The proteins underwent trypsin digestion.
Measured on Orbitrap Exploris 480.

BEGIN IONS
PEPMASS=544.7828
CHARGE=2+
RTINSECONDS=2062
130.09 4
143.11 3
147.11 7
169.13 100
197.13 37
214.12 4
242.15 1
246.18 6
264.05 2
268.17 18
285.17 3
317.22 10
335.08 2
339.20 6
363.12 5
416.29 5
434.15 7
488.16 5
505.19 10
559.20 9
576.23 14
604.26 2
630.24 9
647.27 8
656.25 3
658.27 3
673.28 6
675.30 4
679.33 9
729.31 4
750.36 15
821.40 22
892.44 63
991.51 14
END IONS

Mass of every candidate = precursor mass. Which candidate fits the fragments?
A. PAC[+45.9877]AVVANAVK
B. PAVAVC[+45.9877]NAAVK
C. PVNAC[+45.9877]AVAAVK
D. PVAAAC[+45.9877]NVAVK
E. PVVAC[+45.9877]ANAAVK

PVAAAC[+45.9877]NVAVK, choice D. For the b and y ions, the match counts are 4 for A, 8 for B, 6 for C, 13 for D and 6 for E.

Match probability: 99%
Marked peaks:
169.13 → a2+
892.44 → y9+
197.13 → b2+
821.40 → y8+
268.17 → b3+
750.36 → y7+
991.51 → y10+
317.22 → y3+
679.33 → y6+
147.11 → y1+
434.15 → int. AC[+45.9877]NV
673.28 → b7+
339.20 → b4+
246.18 → y2+
363.12 → int. C[+45.9877]NV
416.29 → y4+
130.09 → y1-NH3+
656.25 → b7-NH3+
335.08 → int. AC[+45.9877]N
264.05 → int. C[+45.9877]N
242.15 → int. VAA